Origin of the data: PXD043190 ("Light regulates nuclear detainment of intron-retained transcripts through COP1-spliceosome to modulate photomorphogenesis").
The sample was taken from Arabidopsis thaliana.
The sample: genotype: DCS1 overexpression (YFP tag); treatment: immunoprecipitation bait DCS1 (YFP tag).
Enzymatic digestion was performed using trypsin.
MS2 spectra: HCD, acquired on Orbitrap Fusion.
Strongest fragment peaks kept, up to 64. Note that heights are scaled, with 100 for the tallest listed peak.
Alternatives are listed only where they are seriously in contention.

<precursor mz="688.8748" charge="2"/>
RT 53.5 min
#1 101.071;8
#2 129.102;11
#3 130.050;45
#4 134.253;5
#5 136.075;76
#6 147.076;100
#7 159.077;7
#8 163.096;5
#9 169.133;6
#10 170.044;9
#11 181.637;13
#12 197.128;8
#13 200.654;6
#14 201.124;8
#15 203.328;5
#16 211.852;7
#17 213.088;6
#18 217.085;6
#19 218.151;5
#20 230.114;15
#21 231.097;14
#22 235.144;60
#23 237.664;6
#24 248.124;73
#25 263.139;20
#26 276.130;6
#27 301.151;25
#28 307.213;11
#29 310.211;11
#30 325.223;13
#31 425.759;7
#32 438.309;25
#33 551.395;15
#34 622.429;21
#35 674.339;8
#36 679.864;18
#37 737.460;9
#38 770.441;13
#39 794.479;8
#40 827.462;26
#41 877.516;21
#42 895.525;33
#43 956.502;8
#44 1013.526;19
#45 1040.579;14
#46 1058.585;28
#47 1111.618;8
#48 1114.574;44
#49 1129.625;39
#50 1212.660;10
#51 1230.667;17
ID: KPVILADGTYATQ
Confidence: almost certain
Mods: none; Theoretical neutral mass: 1375.7347 Da; Precursor error: +0.2 ppm; Intensity explained: 69%; Bonds covered: 10 of 12; Observed mass: 1375.735 Da
Interpreted peaks: 101.071 imm. Q, 130.050 y1-NH3, 136.075 imm. Y, 147.076 y1, 159.077 internal GT, 169.133 internal PV-CO, 197.128 internal PV, 230.114 y2-H2O, 231.097 y2-NH3, 248.124 y2, 301.151 y3-H2O, 307.213 b3-H2O, 310.211 internal PVI, 325.223 b3, 438.309 b4, 551.395 b5, 622.429 b6, 679.864 p-H2O++, 737.460 b7, 794.479 b8, 877.516 b9-H2O, 895.525 b9, 1040.579 b10-H2O, 1058.585 b10, 1111.618 b11-H2O, 1129.625 b11, 1212.660 b12-H2O, 1230.667 b12